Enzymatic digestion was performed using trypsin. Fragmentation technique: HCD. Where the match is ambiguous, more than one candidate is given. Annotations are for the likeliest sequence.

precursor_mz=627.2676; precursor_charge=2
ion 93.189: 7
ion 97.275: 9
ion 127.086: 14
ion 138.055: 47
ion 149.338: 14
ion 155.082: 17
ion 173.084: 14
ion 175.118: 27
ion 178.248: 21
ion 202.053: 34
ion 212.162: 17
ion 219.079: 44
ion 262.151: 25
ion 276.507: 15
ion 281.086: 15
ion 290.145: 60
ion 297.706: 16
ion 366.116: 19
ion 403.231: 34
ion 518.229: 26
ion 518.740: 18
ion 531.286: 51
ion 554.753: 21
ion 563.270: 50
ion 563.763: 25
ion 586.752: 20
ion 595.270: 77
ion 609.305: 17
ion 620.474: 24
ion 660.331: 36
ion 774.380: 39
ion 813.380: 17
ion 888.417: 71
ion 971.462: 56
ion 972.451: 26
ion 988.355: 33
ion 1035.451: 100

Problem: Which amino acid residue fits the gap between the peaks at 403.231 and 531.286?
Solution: The peaks are 128.055 apart, matching glutamine (Q) with residue mass 128.059.

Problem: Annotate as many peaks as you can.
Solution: 175.118 y1; 290.145 y2; 403.231 y3; 531.286 y4; 660.331 y5; 774.380 y6; 888.417 y7; 1035.451 y8; 518.229 y8^2; 219.079 b2; 366.116 b3; 155.082 b2-CH4SO; 595.270 parent-CH4SO^2

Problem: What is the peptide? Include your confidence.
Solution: AM(+15.99)M(+15.99)NNEQIDR
Confidence: very strong, 99%

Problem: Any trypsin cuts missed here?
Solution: Zero missed sites.

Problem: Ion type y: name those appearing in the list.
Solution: y1, y2, y3, y4, y5, y6, y7 and y8.